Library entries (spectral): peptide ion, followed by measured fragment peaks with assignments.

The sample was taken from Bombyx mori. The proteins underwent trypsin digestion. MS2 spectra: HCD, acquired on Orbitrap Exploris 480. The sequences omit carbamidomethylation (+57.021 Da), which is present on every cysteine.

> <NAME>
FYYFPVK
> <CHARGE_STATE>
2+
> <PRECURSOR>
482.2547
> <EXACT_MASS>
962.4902
  Mz 102.056 Int 1.4
  Mz 103.055 Int 1.9
  Mz 110.072 Int 2.3
  Mz 120.082 Int 100.0 <immonium F>
  Mz 128.108 Int 1.5
  Mz 129.103 Int 12.3 <y1-H2O>
  Mz 130.067 Int 4.3
  Mz 130.087 Int 8.1 <y1-NH3>
  Mz 136.077 Int 62.6 <immonium Y>
  Mz 143.119 Int 2.2
  Mz 147.114 Int 20.0 <y1>
  Mz 157.135 Int 2.4
  Mz 159.093 Int 10.7
  Mz 169.135 Int 10.7 <internal PV-CO>
  Mz 171.114 Int 2.4
  Mz 173.130 Int 1.8
  Mz 175.120 Int 2.7
  Mz 185.130 Int 9.6
  Mz 185.166 Int 2.6
  Mz 187.088 Int 1.7
  Mz 197.130 Int 9.7 <internal PV>
  Mz 199.182 Int 2.0
  Mz 201.125 Int 2.7
  Mz 215.139 Int 1.9
  Mz 217.135 Int 2.0 <internal FP-CO>
  Mz 227.176 Int 1.3
  Mz 233.167 Int 1.1
  Mz 240.134 Int 3.6
  Mz 245.130 Int 2.3 <internal FP>
  Mz 246.183 Int 3.2 <y2>
  Mz 253.193 Int 1.1
  Mz 258.147 Int 2.8
  Mz 272.174 Int 4.8
  Mz 283.146 Int 19.8 <a2>
  Mz 284.149 Int 21.9
  Mz 299.141 Int 3.0
  Mz 300.176 Int 2.1
  Mz 311.141 Int 5.6 <b2>
  Mz 312.144 Int 8.3
  Mz 314.147 Int 1.1
  Mz 314.209 Int 2.3
  Mz 325.226 Int 2.4 <y3-H2O>
  Mz 327.133 Int 1.7
  Mz 343.236 Int 27.2 <y3>
  Mz 343.290 Int 1.1
  Mz 344.189 Int 1.8
  Mz 344.240 Int 29.6
  Mz 344.293 Int 1.6
  Mz 353.220 Int 1.5
  Mz 371.212 Int 1.1
  Mz 408.194 Int 1.4 <internal YFP>
  Mz 440.305 Int 2.1
  Mz 476.213 Int 1.6
  Mz 484.306 Int 5.6
  Mz 485.281 Int 1.1
  Mz 490.305 Int 2.4 <y4>
  Mz 491.311 Int 4.9
  Mz 492.312 Int 5.7
  Mz 653.373 Int 1.2 <y5>
  Mz 654.375 Int 3.6
  Mz 655.378 Int 6.6
  Mz 656.380 Int 7.8
  Mz 818.435 Int 4.2
  Mz 819.444 Int 6.9
Estimated probability: 98%

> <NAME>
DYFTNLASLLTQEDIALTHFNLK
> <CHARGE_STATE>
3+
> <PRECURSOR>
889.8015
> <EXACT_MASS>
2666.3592
  Mz 200.141 Int 6.9 <internal NL-CO>
  Mz 201.125 Int 12.7 <internal SL>
  Mz 213.088 Int 5.1
  Mz 215.140 Int 7.5 <internal LT>
  Mz 216.100 Int 14.3 <internal TN>
  Mz 221.130 Int 5.8 <internal FT-CO>
  Mz 227.177 Int 5.6 <internal LL>
  Mz 228.136 Int 10.6 <internal NL>
  Mz 230.115 Int 19.3 <internal TQ>
  Mz 231.114 Int 6.7 <internal FT-H2O>
  Mz 249.125 Int 9.3 <internal FT>
  Mz 251.104 Int 100.0 <a2>
  Mz 254.151 Int 21.4 <internal LAS-H2O>
  Mz 258.110 Int 6.2 <internal QE>
  Mz 260.199 Int 7.5 <y2>
  Mz 263.141 Int 16.0
  Mz 272.163 Int 11.3 <internal LAS>
  Mz 279.099 Int 52.2 <b2>
  Mz 299.176 Int 5.7 <internal NLA>
  Mz 329.183 Int 11.1 <internal TNL>
  Mz 345.158 Int 8.0 <internal FTN-H2O>
  Mz 355.201 Int 5.3
  Mz 359.159 Int 7.5 <internal TQE>
  Mz 363.169 Int 7.3 <internal FTN>
  Mz 373.138 Int 5.1 <internal QED>
  Mz 374.245 Int 8.3 <y3>
  Mz 402.205 Int 4.8
  Mz 411.193 Int 7.1
  Mz 426.168 Int 11.2 <b3>
  Mz 474.185 Int 22.9 <internal TQED>
  Mz 509.210 Int 9.5 <b4-H2O>
  Mz 521.313 Int 14.3 <y4>
  Mz 527.216 Int 6.4 <b4>
  Mz 559.275 Int 8.8
  Mz 569.264 Int 7.1
  Mz 587.269 Int 12.6
  Mz 606.230 Int 4.9
  Mz 613.307 Int 5.2
  Mz 623.266 Int 5.1
  Mz 640.296 Int 7.2
  Mz 658.364 Int 15.9 <y5>
  Mz 737.323 Int 5.9 <b6-NH3>
  Mz 753.379 Int 7.4
  Mz 754.356 Int 10.8 <b6>
  Mz 759.422 Int 24.5 <y6>
  Mz 765.412 Int 6.0 <y13^2>
  Mz 771.396 Int 11.2
  Mz 847.548 Int 4.7
  Mz 854.436 Int 5.6
  Mz 871.457 Int 8.8
  Mz 872.511 Int 22.4 <y7>
  Mz 910.560 Int 5.7
  Mz 922.507 Int 5.2
  Mz 943.543 Int 30.7 <y8>
  Mz 957.526 Int 5.1 <y17^2>
  Mz 981.501 Int 5.2
  Mz 1056.634 Int 13.1 <y9>
  Mz 1171.655 Int 19.0 <y10>
  Mz 1300.701 Int 22.4 <y11>
  Mz 1411.723 Int 8.7 <y12-NH3>
  Mz 1428.757 Int 15.1 <y12>
  Mz 1529.808 Int 36.0 <y13>
  Mz 1642.898 Int 11.7 <y14>
  Mz 1843.000 Int 5.1 <y16>
Estimated probability: 99%

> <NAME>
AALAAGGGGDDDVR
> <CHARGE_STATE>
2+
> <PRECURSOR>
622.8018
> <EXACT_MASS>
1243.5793
  Mz 130.088 Int 19.3
  Mz 136.077 Int 51.0
  Mz 143.082 Int 13.6 <b2>
  Mz 147.114 Int 45.3
  Mz 155.082 Int 8.3
  Mz 157.135 Int 7.0
  Mz 169.134 Int 6.6
  Mz 171.078 Int 11.5
  Mz 171.149 Int 7.7
  Mz 173.130 Int 6.0
  Mz 175.120 Int 27.5 <y1>
  Mz 185.093 Int 6.4
  Mz 185.129 Int 7.1
  Mz 188.104 Int 6.8
  Mz 189.088 Int 6.5
  Mz 197.130 Int 10.4
  Mz 198.089 Int 8.3
  Mz 200.104 Int 6.0 <internal AAG>
  Mz 201.125 Int 12.1
  Mz 204.136 Int 12.7
  Mz 211.146 Int 7.5
  Mz 214.119 Int 6.9
  Mz 215.115 Int 9.5
  Mz 216.100 Int 10.0
  Mz 229.120 Int 10.9
  Mz 232.142 Int 12.8
  Mz 256.167 Int 34.6 <b3>
  Mz 274.189 Int 30.1 <y2>
  Mz 278.155 Int 44.3
  Mz 279.135 Int 7.1
  Mz 283.103 Int 6.1
  Mz 285.156 Int 7.8
  Mz 291.171 Int 7.4
  Mz 309.120 Int 7.0
  Mz 319.165 Int 10.6
  Mz 327.132 Int 27.1
  Mz 327.206 Int 10.8 <b4>
  Mz 345.143 Int 32.7
  Mz 378.179 Int 21.7
  Mz 392.199 Int 18.3
  Mz 393.186 Int 7.5
  Mz 400.185 Int 6.0
  Mz 493.251 Int 9.9
  Mz 504.243 Int 8.7 <y4>
  Mz 549.265 Int 6.5
  Mz 564.355 Int 100.0
  Mz 586.272 Int 6.6
  Mz 587.259 Int 7.5
  Mz 602.291 Int 18.8
  Mz 604.273 Int 29.8
  Mz 604.356 Int 14.9
  Mz 605.261 Int 35.2
  Mz 676.290 Int 6.5 <y6>
  Mz 733.316 Int 6.6 <y7>
  Mz 764.336 Int 9.5
  Mz 766.377 Int 6.8
  Mz 774.357 Int 9.3
  Mz 790.333 Int 12.4 <y8>
  Mz 817.378 Int 7.4
  Mz 847.360 Int 43.1 <y9>
  Mz 903.430 Int 6.4
  Mz 918.398 Int 36.0 <y10>
  Mz 989.433 Int 17.5 <y11>
  Mz 1092.589 Int 11.3
Estimated probability: 99%

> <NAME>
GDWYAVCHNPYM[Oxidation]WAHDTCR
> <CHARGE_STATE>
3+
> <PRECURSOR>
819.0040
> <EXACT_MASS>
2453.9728
  Mz 175.120 Int 50.0 <y1>
  Mz 187.088 Int 32.2
  Mz 235.111 Int 22.5
  Mz 252.111 Int 48.5
  Mz 260.199 Int 39.4
  Mz 298.099 Int 50.9
  Mz 322.156 Int 28.1
  Mz 331.237 Int 42.7
  Mz 341.125 Int 44.6 <b3-H2O>
  Mz 344.648 Int 36.2 <y5^2>
  Mz 359.137 Int 84.6 <b3>
  Mz 361.201 Int 58.0
  Mz 375.131 Int 41.7
  Mz 412.141 Int 45.1 <internal CHN>
  Mz 436.200 Int 69.6 <y3>
  Mz 472.224 Int 21.6
  Mz 488.217 Int 62.8
  Mz 494.204 Int 20.4 <a4>
  Mz 511.210 Int 20.8 <internal VCHN>
  Mz 522.201 Int 18.6 <b4>
  Mz 551.228 Int 50.1 <y4>
  Mz 559.256 Int 50.0
  Mz 560.248 Int 18.1
  Mz 582.249 Int 41.3
  Mz 593.239 Int 30.5 <b5>
  Mz 650.293 Int 35.7
  Mz 676.784 Int 19.8 <y10^2>
  Mz 688.287 Int 98.7 <y5>
  Mz 705.372 Int 20.7
  Mz 721.434 Int 25.0
  Mz 731.415 Int 97.2
  Mz 745.322 Int 38.6
  Mz 759.325 Int 67.3 <y6>
  Mz 760.318 Int 18.8
  Mz 770.334 Int 17.1
  Mz 797.893 Int 32.4
  Mz 801.418 Int 58.3
  Mz 802.369 Int 25.6
  Mz 809.869 Int 27.1
  Mz 810.367 Int 29.9
  Mz 813.359 Int 34.8
  Mz 844.403 Int 37.3
  Mz 850.353 Int 21.4 <y13-CH4SO^2>
  Mz 882.349 Int 25.7 <y13^2>
  Mz 914.403 Int 33.1
  Mz 931.890 Int 17.8 <y14^2>
  Mz 935.418 Int 28.7
  Mz 935.906 Int 25.4
  Mz 945.407 Int 74.4 <y7>
  Mz 957.484 Int 30.6
  Mz 967.406 Int 32.2 <y15^2>
  Mz 984.501 Int 21.9
  Mz 1016.936 Int 17.8
  Mz 1028.445 Int 46.1 <y8-CH4SO>
  Mz 1032.359 Int 47.3
  Mz 1049.434 Int 17.6
  Mz 1092.443 Int 19.3 <y8>
  Mz 1103.436 Int 29.9 <b9>
  Mz 1134.486 Int 22.7
  Mz 1191.551 Int 21.8
  Mz 1288.565 Int 100.0 <y10-CH4SO>
  Mz 1352.562 Int 69.3 <y10>
  Mz 1402.613 Int 32.4 <y11-CH4SO>
  Mz 1466.599 Int 18.5 <y11>
Estimated probability: 99%

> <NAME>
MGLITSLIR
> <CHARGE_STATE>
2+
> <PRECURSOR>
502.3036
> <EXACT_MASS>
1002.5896
  Mz 110.072 Int 10.2
  Mz 120.082 Int 43.2
  Mz 128.108 Int 14.1
  Mz 129.103 Int 22.3
  Mz 130.067 Int 4.9
  Mz 130.087 Int 10.5
  Mz 131.119 Int 47.0
  Mz 136.076 Int 25.4
  Mz 143.120 Int 4.0
  Mz 147.114 Int 26.6
  Mz 157.135 Int 4.9
  Mz 158.094 Int 4.3 <y1-NH3>
  Mz 159.094 Int 7.4
  Mz 161.075 Int 6.5 <a2>
  Mz 169.099 Int 6.3
  Mz 173.129 Int 3.6
  Mz 175.120 Int 27.9 <y1>
  Mz 183.151 Int 4.7
  Mz 189.070 Int 40.0 <b2>
  Mz 197.130 Int 6.4
  Mz 199.182 Int 18.0
  Mz 200.142 Int 3.8
  Mz 201.126 Int 4.6
  Mz 208.098 Int 10.5
  Mz 214.156 Int 4.0
  Mz 215.141 Int 4.5
  Mz 217.135 Int 16.2
  Mz 225.125 Int 15.5
  Mz 227.177 Int 7.0
  Mz 231.114 Int 6.5
  Mz 242.152 Int 33.7
  Mz 245.130 Int 15.4
  Mz 259.110 Int 6.2
  Mz 262.120 Int 24.4
  Mz 271.179 Int 4.5 <y2-NH3>
  Mz 272.174 Int 6.3
  Mz 276.137 Int 4.8
  Mz 288.205 Int 4.5 <y2>
  Mz 294.183 Int 17.7
  Mz 299.065 Int 7.6
  Mz 302.154 Int 24.7 <b3>
  Mz 372.173 Int 5.3
  Mz 373.153 Int 12.0
  Mz 375.205 Int 4.3
  Mz 390.179 Int 11.5
  Mz 391.237 Int 100.0
  Mz 401.290 Int 5.1 <y3>
  Mz 438.246 Int 6.0
  Mz 441.212 Int 3.6
  Mz 458.246 Int 5.0
  Mz 485.254 Int 4.3
  Mz 486.236 Int 4.5
  Mz 488.323 Int 17.1 <y4>
  Mz 504.320 Int 8.0
  Mz 589.371 Int 76.0 <y5>
  Mz 618.362 Int 5.8
  Mz 647.355 Int 4.6
  Mz 684.413 Int 7.9
  Mz 702.455 Int 46.9 <y6>
  Mz 765.434 Int 31.3
  Mz 815.536 Int 8.2 <y7>
  Mz 872.562 Int 44.8 <y8>
  Mz 876.469 Int 12.2
  Mz 893.497 Int 6.1
Estimated probability: 99%

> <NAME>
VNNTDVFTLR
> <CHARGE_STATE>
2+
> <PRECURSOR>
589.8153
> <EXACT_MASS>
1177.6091
  Mz 127.088 Int 12.5
  Mz 128.108 Int 32.1
  Mz 129.103 Int 100.0
  Mz 130.066 Int 12.6
  Mz 130.087 Int 45.8
  Mz 131.082 Int 11.6
  Mz 136.077 Int 66.5
  Mz 141.103 Int 22.7
  Mz 147.114 Int 56.6
  Mz 155.096 Int 12.7
  Mz 157.097 Int 12.6
  Mz 159.093 Int 26.9
  Mz 169.098 Int 34.1
  Mz 171.114 Int 22.6
  Mz 175.121 Int 63.8 <y1>
  Mz 183.078 Int 11.5
  Mz 183.114 Int 18.4
  Mz 185.093 Int 13.2
  Mz 185.166 Int 14.0
  Mz 186.125 Int 18.1 <a2>
  Mz 187.145 Int 15.5
  Mz 191.119 Int 10.3
  Mz 197.093 Int 23.6 <b2-NH3>
  Mz 199.109 Int 19.5
  Mz 200.104 Int 14.7
  Mz 201.125 Int 46.5
  Mz 204.136 Int 13.7
  Mz 211.109 Int 10.2
  Mz 214.120 Int 46.5 <b2>
  Mz 216.099 Int 12.7
  Mz 219.151 Int 12.7
  Mz 227.104 Int 13.2
  Mz 229.094 Int 15.6
  Mz 229.120 Int 19.8
  Mz 233.166 Int 20.1
  Mz 240.135 Int 15.0
  Mz 260.199 Int 10.3
  Mz 261.161 Int 41.7
  Mz 272.177 Int 12.4
  Mz 288.205 Int 17.8 <y2>
  Mz 289.157 Int 12.5
  Mz 300.173 Int 20.7 <a3>
  Mz 313.116 Int 14.7 <internal NTD-H2O>
  Mz 315.070 Int 16.4
  Mz 315.206 Int 53.1
  Mz 331.127 Int 17.7 <internal NTD>
  Mz 358.177 Int 10.5
  Mz 389.255 Int 23.4 <y3>
  Mz 536.324 Int 61.1 <y4>
  Mz 545.309 Int 15.7
  Mz 572.312 Int 12.4
  Mz 635.393 Int 63.8 <y5>
  Mz 701.401 Int 36.5
  Mz 750.421 Int 70.0 <y6>
  Mz 802.451 Int 27.2
  Mz 851.469 Int 47.0 <y7>
  Mz 948.490 Int 21.5 <y8-NH3>
  Mz 949.514 Int 32.9
  Mz 965.513 Int 78.0 <y8>
  Mz 1045.502 Int 12.4
  Mz 1051.512 Int 42.7
  Mz 1062.528 Int 18.3 <y9-NH3>
  Mz 1079.554 Int 27.0 <y9>
  Mz 1090.523 Int 11.3
Estimated probability: 99%